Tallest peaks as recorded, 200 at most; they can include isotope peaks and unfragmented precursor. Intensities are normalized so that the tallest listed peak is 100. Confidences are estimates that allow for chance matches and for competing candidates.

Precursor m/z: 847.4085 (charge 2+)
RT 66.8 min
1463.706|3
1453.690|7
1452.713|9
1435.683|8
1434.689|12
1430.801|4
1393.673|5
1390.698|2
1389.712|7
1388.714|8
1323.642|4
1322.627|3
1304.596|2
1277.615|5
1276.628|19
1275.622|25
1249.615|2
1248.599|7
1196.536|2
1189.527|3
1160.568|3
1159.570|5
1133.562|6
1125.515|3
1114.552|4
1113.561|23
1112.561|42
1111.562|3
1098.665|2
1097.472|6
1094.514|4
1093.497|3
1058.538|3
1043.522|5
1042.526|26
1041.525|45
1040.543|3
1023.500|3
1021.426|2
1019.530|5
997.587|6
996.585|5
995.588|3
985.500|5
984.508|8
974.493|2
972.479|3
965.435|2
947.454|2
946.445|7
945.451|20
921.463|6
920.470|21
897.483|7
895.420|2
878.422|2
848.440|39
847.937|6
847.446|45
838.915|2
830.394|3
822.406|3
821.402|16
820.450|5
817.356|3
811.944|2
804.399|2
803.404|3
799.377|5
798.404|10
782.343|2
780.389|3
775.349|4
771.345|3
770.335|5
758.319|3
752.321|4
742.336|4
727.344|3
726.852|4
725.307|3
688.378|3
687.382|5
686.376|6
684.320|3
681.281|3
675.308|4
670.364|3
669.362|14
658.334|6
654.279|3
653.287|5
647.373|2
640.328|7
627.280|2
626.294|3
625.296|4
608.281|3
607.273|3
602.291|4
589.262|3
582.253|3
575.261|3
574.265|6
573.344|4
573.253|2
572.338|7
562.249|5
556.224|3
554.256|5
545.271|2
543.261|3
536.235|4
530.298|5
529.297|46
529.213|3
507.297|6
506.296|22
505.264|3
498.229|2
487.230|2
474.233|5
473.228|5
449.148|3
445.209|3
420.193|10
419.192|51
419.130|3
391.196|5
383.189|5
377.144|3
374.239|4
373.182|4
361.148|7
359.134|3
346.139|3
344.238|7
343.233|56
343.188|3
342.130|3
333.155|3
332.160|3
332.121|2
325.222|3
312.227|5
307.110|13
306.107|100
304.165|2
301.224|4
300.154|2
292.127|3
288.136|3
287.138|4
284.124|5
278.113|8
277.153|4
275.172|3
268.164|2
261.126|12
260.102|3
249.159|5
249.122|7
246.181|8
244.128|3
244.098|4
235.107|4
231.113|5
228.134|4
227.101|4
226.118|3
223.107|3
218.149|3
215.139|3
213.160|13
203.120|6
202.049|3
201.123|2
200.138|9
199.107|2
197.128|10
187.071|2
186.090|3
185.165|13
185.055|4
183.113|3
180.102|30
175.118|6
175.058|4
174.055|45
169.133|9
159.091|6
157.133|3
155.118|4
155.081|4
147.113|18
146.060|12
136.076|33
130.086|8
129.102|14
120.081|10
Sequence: SW(diox)LYAGSVEYYPVK, high
PTMs: dioxidation on W2; Elemental formula: C81H112N16O24; Mass error: -0.6 ppm; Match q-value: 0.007; Species: Segatella baroniae; Observed mass: 1692.802 Da; Stretches of unproven order: S1-W2, S7-V8
What each peak is: 147.113 y(1), 246.181 y(2), 343.233 y(3), 506.296 y(4), 669.362 y(5), 798.404 y(6), 984.508 y(8), 1041.525 y(9), 1112.561 y(10), 1275.622 y(11), 1388.714 y(12), 306.107 b(2), 419.192 b(3), 582.253 b(4), 653.287 b(5), 129.102 y(1)-H2O, 130.086 y(1)-NH3, 325.222 y(3)-H2O, 780.389 y(6)-H2O, 278.113 a(2), 391.196 a(3), 625.296 a(5), 169.133 internal PV-CO, 197.128 internal PV, 226.118 internal GSV-H2O, 235.107 internal YA, 244.128 internal GSV, 249.159 internal LY-CO, 261.126 internal YP, 277.153 internal LY, 292.127 internal YAG, 304.165 internal W(diox)L-CO, 332.160 internal W(diox)L, 136.076 Imm-Y, 159.091 Imm-W, 307.110 b(2) 13C, 344.238 y(3) 13C, 420.193 b(3) 13C, 507.297 y(4) 13C, 670.364 y(5) 13C, 1042.526 y(9) 13C, 1043.522 y(9) 13C2, 1113.561 y(10) 13C, 1276.628 y(11) 13C, 1389.712 y(12) 13C

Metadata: Taxonomy: Segatella baroniae B14. The sample: strain: B14; material: cells; medium: M2-B. Digestion: trypsin. For these measurements the instrument was Q Exactive HF and fragmentation was done by HCD.